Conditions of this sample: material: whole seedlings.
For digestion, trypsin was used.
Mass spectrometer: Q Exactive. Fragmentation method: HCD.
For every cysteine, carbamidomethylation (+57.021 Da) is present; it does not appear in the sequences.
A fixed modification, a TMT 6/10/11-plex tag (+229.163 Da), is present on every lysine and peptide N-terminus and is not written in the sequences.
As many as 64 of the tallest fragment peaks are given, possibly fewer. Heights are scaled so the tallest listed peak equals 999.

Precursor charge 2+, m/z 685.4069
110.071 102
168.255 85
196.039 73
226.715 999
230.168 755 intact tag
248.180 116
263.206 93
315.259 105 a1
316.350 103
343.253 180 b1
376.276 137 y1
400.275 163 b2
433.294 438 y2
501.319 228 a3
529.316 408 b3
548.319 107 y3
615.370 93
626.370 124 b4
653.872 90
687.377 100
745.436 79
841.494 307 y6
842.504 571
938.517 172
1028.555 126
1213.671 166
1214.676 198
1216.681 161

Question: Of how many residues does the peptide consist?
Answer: 9 residues long.

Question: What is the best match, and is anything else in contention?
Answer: LGEPPVDGK
How sure: confident, 99%

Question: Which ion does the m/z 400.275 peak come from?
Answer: m/z 400.275: b2, the first 2 residues (LG), charge 1+.

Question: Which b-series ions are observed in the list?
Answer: b1, b2, b3 and b4.

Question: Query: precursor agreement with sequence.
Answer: Against the calculated m/z of 685.4082, the error is -1.9 ppm.